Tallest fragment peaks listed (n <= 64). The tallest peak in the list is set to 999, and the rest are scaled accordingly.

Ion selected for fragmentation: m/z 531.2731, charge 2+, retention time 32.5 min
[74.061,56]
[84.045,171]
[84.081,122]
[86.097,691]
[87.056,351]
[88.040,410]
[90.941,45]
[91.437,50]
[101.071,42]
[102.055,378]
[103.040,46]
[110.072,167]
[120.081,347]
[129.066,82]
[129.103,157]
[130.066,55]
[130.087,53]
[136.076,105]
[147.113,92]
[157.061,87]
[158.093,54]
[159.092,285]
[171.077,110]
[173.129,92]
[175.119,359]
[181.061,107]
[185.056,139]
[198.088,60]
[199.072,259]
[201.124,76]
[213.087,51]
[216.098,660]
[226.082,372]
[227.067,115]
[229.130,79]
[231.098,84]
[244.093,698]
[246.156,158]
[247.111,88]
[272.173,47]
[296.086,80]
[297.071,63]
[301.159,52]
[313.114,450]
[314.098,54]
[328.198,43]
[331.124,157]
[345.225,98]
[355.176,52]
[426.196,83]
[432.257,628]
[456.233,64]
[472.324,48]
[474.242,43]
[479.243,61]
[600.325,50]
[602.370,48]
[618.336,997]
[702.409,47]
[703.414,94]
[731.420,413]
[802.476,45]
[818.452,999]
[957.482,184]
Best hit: NESLWSVAR (prob. 99%)
PTMs: none; Chemical formula: C46H72N14O15; Matched intensity: 70%; Bond coverage: 7 of 8; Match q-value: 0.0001; Source protein: Glycerol-3-phosphate acyltransferase 1, mitochondrial (Gpam, Q61586); Protein positions: 375-383; Observed mass: 1060.532 Da; Residues the ladder does not order: N1-E2
Peak assignments:
[74.061,56] = n/a
[84.045,171] = E-H2O immonium
[84.081,122] = n/a
[86.097,691] = L/I immonium
[87.056,351] = a1
[88.040,410] = n/a
[90.941,45] = n/a
[91.437,50] = n/a
[101.071,42] = n/a
[102.055,378] = E immonium
[103.040,46] = n/a
[110.072,167] = n/a
[120.081,347] = n/a
[129.066,82] = n/a
[129.103,157] = n/a
[130.066,55] = n/a
[130.087,53] = n/a
[136.076,105] = n/a
[147.113,92] = n/a
[157.061,87] = n/a
[158.093,54] = y1-NH3
[159.092,285] = W immonium
[171.077,110] = n/a
[173.129,92] = int SL-CO
[175.119,359] = y1
[181.061,107] = n/a
[185.056,139] = n/a
[198.088,60] = n/a
[199.072,259] = n/a
[201.124,76] = int SL
[213.087,51] = n/a
[216.098,660] = a2
[226.082,372] = b2-H2O
[227.067,115] = b2-NH3
[229.130,79] = y2-NH3
[231.098,84] = n/a
[244.093,698] = b2
[246.156,158] = y2
[247.111,88] = n/a
[272.173,47] = n/a
[296.086,80] = n/a
[297.071,63] = n/a
[301.159,52] = y5-NH3(2+)
[313.114,450] = b3-H2O
[314.098,54] = b3-NH3
[328.198,43] = y3-NH3
[331.124,157] = b3
[345.225,98] = y3
[355.176,52] = n/a
[426.196,83] = b4-H2O
[432.257,628] = y4
[456.233,64] = n/a
[472.324,48] = n/a
[474.242,43] = n/a
[479.243,61] = n/a
[600.325,50] = y5-H2O
[602.370,48] = n/a
[618.336,997] = y5
[702.409,47] = n/a
[703.414,94] = n/a
[731.420,413] = y6
[802.476,45] = n/a
[818.452,999] = y7
[957.482,184] = n/a

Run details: The sample under study is from Mus musculus. Proximity labelling study identifying proteins near mitofusin 2: biotinylated proteins from mouse B16F10 melanoma cells stably expressing TurboID-MFN2 were enriched on streptavidin beads and analysed by proteomics. The sample was digested using trypsin. Fragmentation by HCD; spectra measured on Q Exactive.